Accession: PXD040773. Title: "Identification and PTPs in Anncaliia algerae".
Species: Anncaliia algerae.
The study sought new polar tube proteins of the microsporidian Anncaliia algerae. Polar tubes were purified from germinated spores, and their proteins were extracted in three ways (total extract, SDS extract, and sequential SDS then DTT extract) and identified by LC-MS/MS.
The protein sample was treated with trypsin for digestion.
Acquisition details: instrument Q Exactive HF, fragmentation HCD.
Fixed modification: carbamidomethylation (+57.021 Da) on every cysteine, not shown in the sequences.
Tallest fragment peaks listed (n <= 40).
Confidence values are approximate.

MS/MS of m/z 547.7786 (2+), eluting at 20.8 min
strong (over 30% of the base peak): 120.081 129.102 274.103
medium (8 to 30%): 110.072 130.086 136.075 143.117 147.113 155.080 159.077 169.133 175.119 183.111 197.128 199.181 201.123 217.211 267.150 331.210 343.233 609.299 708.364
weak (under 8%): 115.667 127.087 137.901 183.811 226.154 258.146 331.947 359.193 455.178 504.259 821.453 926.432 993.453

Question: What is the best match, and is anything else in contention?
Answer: TGDIVYDVGR - almost certain, 99%

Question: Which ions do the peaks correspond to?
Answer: y1 175.119 | y3 331.210 | y5 609.299 | y6 708.364 | y7 821.453 | b2 159.077 | b3 274.103 | Y immonium 136.075

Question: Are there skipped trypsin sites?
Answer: No missed sites.

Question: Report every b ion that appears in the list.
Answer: b2 and b3.

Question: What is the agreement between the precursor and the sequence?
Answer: Expected m/z 547.7775; deviation +2.1 ppm.